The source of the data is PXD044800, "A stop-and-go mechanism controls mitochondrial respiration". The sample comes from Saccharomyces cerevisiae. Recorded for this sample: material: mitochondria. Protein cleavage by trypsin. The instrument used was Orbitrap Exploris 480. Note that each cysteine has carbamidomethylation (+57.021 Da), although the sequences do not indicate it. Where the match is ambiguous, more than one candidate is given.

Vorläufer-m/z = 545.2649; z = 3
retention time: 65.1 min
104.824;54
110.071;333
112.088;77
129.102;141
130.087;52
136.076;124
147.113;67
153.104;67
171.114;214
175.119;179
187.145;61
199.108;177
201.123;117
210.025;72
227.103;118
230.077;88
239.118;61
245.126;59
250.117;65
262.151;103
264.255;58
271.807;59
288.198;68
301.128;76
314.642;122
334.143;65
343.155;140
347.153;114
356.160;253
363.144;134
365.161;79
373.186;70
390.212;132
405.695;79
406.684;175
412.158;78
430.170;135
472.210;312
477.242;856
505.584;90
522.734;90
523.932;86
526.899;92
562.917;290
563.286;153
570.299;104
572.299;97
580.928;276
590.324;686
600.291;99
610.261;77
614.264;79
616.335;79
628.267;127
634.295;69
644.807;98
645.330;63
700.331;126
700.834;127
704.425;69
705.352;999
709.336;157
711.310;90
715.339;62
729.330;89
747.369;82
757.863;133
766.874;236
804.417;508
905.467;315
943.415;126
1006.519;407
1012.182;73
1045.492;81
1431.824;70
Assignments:
- 175.12: y1
- 262.15: y2
- 390.21: y3
- 477.24: y4
- 590.32: y5
- 705.35: y6
- 804.42: y7
- 905.47: y8
- 1006.52: y9
- 572.30: y10^2
- 766.87: y13^2
- 199.11: b2
- 628.27: b5
- 314.64: b5^2
- 729.33: b6
- 365.16: b6^2
- 522.73: b9^2
- 245.13: y2-NH3
- 373.19: y3-NH3
- 563.29: y10-H2O^2
- 644.81: y11-H2O^2
- 709.34: y12-H2O^2
- 757.86: y13-H2O^2
- 610.26: b5-H2O
- 711.31: b6-H2O
- 356.16: b6-H2O^2
- 406.68: b7-H2O^2
- 171.11: a2
- 201.12: internal-TV
- 227.10: internal-PE
- 301.13: internal-YH
- 430.17: internal-EYH
- 110.07: imm. H
- 112.09: imm. R-NH3
- 136.08: imm. Y
Peptide call: TPEYHTTVDLSQSR
How sure: almost certain, 99%
Modified residues: none
Theoretical neutral mass: 1632.7744 Da
Precursor mass error: -0.9 ppm